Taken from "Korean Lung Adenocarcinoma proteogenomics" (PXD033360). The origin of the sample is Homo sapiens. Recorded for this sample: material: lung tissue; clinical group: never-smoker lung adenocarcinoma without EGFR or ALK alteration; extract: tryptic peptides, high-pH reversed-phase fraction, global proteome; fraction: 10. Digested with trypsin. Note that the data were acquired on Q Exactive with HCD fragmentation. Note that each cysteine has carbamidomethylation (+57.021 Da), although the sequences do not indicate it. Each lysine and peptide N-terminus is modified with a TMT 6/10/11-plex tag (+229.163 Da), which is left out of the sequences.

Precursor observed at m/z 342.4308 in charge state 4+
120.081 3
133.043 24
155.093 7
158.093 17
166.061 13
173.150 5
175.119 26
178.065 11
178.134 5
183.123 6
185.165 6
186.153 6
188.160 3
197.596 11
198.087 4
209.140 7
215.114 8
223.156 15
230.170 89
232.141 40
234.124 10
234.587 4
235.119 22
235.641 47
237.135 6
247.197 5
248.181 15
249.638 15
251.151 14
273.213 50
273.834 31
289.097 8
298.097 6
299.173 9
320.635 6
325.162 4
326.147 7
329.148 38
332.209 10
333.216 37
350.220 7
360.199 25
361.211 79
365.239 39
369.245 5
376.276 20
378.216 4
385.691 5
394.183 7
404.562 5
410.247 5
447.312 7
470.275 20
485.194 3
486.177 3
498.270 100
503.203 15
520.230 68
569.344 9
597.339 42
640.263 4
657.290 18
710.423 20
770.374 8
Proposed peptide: MHVLHCQGR (prob. 99%)
Modifications: only the fixed ones; Theoretical neutral mass: 1365.6961 Da; Mass error: -1.5 ppm; Source protein: Complement component C7 (C7, P10643); Measured neutral mass: 1365.694 Da; Order not shown by the fragments: none
Identified fragments: 498.270 -> b2 | 230.170 -> whole tag | 361.211 -> b1 | 520.230 -> y4 | 597.339 -> b3 | 232.141 -> y2 | 329.148 -> y5++ | 333.216 -> a1 | 175.119 -> y1 | 360.199 -> y3 | 133.043 -> imm C(cam) | 710.423 -> b4 | 470.275 -> a2 | 657.290 -> y5 | 158.093 -> y1-NH3 | 249.638 -> b2++ | 223.156 -> int(LH-CO) | 503.203 -> y4-NH3 | 251.151 -> int(LH) | 569.344 -> a3 | 299.173 -> b3++ | 289.097 -> int(CQ) | 215.114 -> y2-NH3 | 770.374 -> y6 | 350.220 -> int(HVL) | 209.140 -> int(HV-CO) | 237.135 -> int(HV) | 320.635 -> y5-NH3++ | 298.097 -> int(HC) | 385.691 -> y6++ | 640.263 -> y5-NH3